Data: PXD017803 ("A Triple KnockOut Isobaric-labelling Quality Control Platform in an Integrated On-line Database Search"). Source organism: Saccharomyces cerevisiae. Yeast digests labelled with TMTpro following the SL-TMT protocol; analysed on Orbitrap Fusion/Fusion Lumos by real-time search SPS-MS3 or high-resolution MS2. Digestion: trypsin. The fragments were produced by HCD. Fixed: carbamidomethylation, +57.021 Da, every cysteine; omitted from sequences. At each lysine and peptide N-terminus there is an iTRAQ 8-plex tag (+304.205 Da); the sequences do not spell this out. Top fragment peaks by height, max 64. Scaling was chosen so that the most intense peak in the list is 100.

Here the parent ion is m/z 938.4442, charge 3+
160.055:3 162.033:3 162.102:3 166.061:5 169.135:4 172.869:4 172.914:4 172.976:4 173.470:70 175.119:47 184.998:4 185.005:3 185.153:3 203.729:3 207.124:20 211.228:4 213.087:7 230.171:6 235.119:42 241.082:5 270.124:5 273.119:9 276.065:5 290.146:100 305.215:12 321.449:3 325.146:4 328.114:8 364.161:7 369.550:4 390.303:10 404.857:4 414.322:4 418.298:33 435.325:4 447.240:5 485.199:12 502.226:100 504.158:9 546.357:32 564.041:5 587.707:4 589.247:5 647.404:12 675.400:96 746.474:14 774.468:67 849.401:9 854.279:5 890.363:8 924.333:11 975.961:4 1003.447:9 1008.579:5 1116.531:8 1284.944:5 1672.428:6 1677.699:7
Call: IQEVPHEGPMCDLLWSDPDDR
P(correct): 99%
Other candidates: nothing close
Chemical formula: C114[13C]7H185N32[15N]O40S2
Monoisotopic mass: 2812.3103 Da
Precursor error: +0.2 ppm
Bonds covered: 11 of 20
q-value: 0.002
Order not fixed by the main ion series: P5-H6, E7-D12, W15-D17, P18-D19
Matched peaks:
y_2 290.146
y_4 502.226
b_3 675.400
b_4 774.468
y_1 175.119
int PH 235.119
b_1 418.298
b_2 546.357
int PH-CO 207.124
a_4 746.474
y_4-NH3 485.199
a_3 647.404
cleaved tag 305.215
a_1 390.303
y_2-NH3 273.119
y_8 1003.447
b_12++ 849.401
int PMCD 504.158
y_9 1116.531
y_7 890.363
int DPD 328.114
int DP 213.087
int PHE 364.161
b_6 1008.579
int CD 276.065